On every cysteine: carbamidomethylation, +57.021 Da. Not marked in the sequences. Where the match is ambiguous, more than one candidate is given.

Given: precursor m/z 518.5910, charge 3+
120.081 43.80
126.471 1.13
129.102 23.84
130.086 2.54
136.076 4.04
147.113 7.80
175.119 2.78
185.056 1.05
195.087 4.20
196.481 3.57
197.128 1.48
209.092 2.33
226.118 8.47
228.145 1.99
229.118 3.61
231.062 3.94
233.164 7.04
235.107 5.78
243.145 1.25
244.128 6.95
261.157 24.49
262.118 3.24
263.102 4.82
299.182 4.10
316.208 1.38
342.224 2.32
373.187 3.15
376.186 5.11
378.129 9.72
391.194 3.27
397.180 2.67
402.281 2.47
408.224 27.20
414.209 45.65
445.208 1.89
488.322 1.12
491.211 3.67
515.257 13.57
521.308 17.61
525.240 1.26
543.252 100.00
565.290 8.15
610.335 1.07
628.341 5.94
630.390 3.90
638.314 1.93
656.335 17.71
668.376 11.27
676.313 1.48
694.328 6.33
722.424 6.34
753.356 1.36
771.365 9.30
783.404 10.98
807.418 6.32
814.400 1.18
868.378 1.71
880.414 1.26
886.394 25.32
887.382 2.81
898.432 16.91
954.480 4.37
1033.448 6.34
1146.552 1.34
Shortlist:
  RAADELDDFLFNK	99%
Monoisotopic mass: 1552.7522 Da; Bond coverage: 11 of 12; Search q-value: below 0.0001; Species: Sordaria macrospora; Neutral mass: 1552.751 Da; Stretches of unproven order: R1-A2
Identified fragments: [(543.252, "b5"), (414.209, "b4"), (120.081, "immonium F"), (408.224, "y3"), (886.394, "b8"), (261.157, "y2"), (129.102, "y1-H2O"), (656.335, "b6"), (521.308, "y4"), (898.432, "y7"), (515.257, "a5"), (668.376, "y5"), (783.404, "y6"), (378.129, "int(DDF)"), (771.365, "b7"), (147.113, "y1"), (244.128, "y2-NH3"), (1033.448, "b9"), (628.341, "a6"), (235.107, "int(DF-CO)"), (376.186, "int(DFL)"), (263.102, "int(DF)"), (299.182, "b3"), (231.062, "int(DD)"), (491.211, "int(LDDF)"), (229.118, "int(LD)"), (391.194, "y3-NH3"), (262.118, "int(FN)"), (397.180, "b4-NH3"), (130.086, "y1-NH3"), (228.145, "b2"), (868.378, "b8-H2O"), (753.356, "b7-H2O"), (1146.552, "b10"), (880.414, "y7-H2O"), (525.240, "b5-H2O"), (243.145, "y2-H2O")]
Another precursor seems to contribute: KIDDKFLEGFWR (3+, m/z 518.61): y1 175.119, y4 565.290, y5 694.328, y6 807.418, y7 954.480

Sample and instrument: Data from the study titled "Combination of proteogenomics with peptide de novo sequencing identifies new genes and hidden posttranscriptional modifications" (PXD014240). The sample under study is from Sordaria macrospora. Sample conditions: strain: R19027 (wild type); genotype: wild type; genome: PRJNA391581; material: mycelium; time: 7 days; medium: BMM liquid medium; method: trypsin digestion, pH 8. The digesting enzyme was trypsin.